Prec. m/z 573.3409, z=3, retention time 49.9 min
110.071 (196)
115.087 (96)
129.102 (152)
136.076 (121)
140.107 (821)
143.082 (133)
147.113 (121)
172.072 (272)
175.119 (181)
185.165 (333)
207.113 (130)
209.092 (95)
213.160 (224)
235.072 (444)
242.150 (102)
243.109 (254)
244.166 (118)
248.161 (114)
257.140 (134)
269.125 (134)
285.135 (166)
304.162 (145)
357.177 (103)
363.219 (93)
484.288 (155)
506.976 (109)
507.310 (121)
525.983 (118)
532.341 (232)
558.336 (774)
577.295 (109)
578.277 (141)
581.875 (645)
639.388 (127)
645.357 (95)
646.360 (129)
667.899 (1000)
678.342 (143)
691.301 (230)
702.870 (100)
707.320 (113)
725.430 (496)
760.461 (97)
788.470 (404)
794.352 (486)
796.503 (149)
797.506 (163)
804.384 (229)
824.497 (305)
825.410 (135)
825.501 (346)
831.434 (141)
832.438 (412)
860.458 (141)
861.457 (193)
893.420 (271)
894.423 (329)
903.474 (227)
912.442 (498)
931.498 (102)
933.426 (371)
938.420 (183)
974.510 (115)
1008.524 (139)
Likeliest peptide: AAGK(prop)GDVPTKRPPVLR, 40%
Marked peaks: a2 (115.087), b2 (143.082), y1 (175.119), y13(3+) (506.976), y13(3+) M+1 (507.310), y14(3+) (525.983), y9(2+) (532.341), y10(2+) (581.875), y11(2+) (639.388), y12(2+) (667.899), y14(2+) (788.470)

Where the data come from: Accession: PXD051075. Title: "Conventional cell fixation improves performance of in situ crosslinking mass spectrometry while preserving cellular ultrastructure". The study covers Escherichia coli and Homo sapiens. The sample: strain: A549; material: cells; treatment: no fixation; dose: 1 mM labeling reagent; time: 30 min labeling; medium: Ham's F-12K with 10% FBS. The peptides come from proteins digested with trypsin. The measurements used Orbitrap Eclipse as the mass spectrometer and HCD for fragmentation.